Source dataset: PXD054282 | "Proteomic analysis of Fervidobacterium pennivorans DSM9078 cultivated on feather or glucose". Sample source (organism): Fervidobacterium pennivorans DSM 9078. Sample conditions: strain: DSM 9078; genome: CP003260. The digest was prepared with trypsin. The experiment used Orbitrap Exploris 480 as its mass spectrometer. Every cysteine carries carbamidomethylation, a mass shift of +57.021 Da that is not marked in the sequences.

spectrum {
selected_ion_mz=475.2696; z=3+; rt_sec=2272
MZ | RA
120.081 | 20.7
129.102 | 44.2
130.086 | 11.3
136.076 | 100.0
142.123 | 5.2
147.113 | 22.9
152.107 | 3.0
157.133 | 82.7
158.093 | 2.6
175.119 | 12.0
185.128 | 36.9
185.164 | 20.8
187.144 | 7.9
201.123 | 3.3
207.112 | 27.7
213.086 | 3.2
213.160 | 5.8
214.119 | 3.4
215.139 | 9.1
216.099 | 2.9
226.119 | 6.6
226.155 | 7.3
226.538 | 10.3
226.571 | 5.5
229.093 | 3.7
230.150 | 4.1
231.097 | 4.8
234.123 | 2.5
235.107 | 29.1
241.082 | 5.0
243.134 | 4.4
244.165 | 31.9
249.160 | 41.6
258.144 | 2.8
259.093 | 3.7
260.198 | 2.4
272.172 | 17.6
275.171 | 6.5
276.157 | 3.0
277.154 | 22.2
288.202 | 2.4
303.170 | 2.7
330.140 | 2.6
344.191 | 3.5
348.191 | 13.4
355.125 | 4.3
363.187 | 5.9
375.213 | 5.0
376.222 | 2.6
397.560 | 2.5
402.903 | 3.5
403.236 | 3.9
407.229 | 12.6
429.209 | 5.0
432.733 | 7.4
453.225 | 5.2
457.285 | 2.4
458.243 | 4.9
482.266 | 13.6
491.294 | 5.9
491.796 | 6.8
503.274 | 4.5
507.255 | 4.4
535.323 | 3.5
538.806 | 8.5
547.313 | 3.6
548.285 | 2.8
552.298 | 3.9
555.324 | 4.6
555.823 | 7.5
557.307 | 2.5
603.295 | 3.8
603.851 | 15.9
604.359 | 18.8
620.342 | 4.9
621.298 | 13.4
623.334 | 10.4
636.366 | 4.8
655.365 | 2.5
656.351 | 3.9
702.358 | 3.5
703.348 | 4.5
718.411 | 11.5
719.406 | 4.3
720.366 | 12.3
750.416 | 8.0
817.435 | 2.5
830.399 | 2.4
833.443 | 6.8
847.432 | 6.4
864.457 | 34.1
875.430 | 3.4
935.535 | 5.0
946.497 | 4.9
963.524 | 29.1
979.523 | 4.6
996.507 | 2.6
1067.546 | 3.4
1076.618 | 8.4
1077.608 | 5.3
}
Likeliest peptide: IAYLVNNTKYPK
Estimated confidence: secure
Mods: none
Elemental formula: C67H106N16O18
Theoretical neutral mass: 1422.7871 Da
Mass error: -0.1 ppm
Share of listed intensity explained: 65%
Backbone bonds with an ion: 10 of 11
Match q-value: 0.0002
Protein match: Periplasmic component of amino acid ABC-type transporter/signal transduction system (Ferpe_1881, H9UEI7)
Taxon: Fervidobacterium pennivorans
Order taken from the database: I1-A2
Fragment ions: 136.076 = imm(Y), 157.133 = a2, 129.102 = y1-H2O, 249.160 = internal YL-CO, 185.128 = b2, 864.457 = y7, 244.165 = y2, 963.524 = y8, 235.107 = internal AY, 207.112 = internal AY-CO, 147.113 = y1, 277.154 = internal YL, 185.164 = internal LV-CO, 482.266 = y8²⁺, 348.191 = b3, 407.229 = y3, 130.086 = y1-NH3, 538.806 = y9²⁺, 1076.618 = y9, 750.416 = y6, 432.733 = y7²⁺, 226.155 = y2-H2O, 847.432 = y7-NH3, 213.160 = internal LV, 429.209 = internal VNNT, 620.342 = y10²⁺, 946.497 = y8-NH3, 636.366 = y5, 507.255 = internal NTKY, 230.150 = internal TK, 229.093 = internal NN, 535.323 = y4, 344.191 = internal NTK, 214.119 = internal VN, 216.099 = internal NT, 330.140 = internal NNT, 376.222 = internal YLV
Probably mixed in: RAFQNGQAVFMR (3+), giving 175.119 = y1, 375.213 = b3, 453.225 = y3, 503.274 = b4, 552.298 = y4, 623.334 = y5